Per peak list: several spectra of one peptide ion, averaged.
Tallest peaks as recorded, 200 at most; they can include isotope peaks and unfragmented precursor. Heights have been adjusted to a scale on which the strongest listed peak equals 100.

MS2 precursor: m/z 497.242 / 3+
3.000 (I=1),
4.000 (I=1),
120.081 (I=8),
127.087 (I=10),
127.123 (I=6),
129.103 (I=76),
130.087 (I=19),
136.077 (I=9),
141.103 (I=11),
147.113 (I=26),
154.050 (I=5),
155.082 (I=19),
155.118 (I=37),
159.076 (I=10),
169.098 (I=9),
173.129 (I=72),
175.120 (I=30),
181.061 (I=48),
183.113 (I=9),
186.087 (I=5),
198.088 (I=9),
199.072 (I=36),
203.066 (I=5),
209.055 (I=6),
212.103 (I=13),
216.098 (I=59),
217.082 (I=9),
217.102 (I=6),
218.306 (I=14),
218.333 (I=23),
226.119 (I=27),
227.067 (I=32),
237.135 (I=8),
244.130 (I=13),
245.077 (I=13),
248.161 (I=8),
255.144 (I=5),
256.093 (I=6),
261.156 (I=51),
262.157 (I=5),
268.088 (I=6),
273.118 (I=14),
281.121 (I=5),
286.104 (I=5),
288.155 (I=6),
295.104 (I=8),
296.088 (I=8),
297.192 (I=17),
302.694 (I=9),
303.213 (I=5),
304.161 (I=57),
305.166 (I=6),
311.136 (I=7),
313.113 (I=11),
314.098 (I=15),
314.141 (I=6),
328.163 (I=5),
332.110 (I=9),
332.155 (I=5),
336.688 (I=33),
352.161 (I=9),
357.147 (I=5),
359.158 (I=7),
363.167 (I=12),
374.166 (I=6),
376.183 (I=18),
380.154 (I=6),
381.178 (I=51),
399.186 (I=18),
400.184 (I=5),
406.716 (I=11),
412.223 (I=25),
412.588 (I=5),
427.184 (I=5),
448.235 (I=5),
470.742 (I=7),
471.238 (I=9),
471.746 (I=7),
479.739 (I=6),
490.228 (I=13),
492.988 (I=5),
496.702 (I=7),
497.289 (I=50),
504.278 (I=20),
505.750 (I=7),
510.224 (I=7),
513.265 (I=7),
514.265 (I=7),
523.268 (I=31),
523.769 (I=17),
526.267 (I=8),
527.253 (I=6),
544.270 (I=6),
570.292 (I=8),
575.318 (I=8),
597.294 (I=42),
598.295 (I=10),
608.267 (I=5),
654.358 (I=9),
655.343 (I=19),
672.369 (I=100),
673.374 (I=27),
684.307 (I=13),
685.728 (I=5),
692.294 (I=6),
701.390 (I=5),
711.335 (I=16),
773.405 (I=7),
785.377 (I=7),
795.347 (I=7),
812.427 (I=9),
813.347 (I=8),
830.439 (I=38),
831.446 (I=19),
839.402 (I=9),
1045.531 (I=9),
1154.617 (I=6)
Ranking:
1) EDSISQGTPAKDNK (99%)
Chemical formula: C60H100N18O26 | Theoretical neutral mass: 1488.7056 Da | Matched intensity: 42% | Bonds covered: 10 of 13
Interpreted peaks: 129.103: y1-18, 130.087: y1-17, 147.113: y1, 217.082: a2, 227.067: b2-18, 244.130: y2-17, 245.077: b2, 261.156: y2, 262.157: y2 13C, 273.118: internal SQG, 288.155: internal SIS, 297.192: internal PAK, 314.098: b3-18, 332.110: b3, 336.688: y6(2+), 359.158: y3-17, 374.166: internal SQGT, 376.183: y3, 406.716: y8-18(2+), 412.223: internal PAKD, 427.184: b4-18, 470.742: y9-18(2+), 471.238: y9-17(2+), 471.746: y9-17(2+) 13C, 504.278: y4, 514.265: y10-18(2+), 523.268: y10(2+), 523.769: y10(2+) 13C, 526.267: internal PAKDN, 575.318: y5, 654.358: y6-18, 655.343: y6-17, 672.369: y6, 673.374: y6 13C, 812.427: y8-18, 830.439: y8, 831.446: y8 13C, 1045.531: y10

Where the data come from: Sample from Escherichia coli. Fragmentation was carried out by HCD.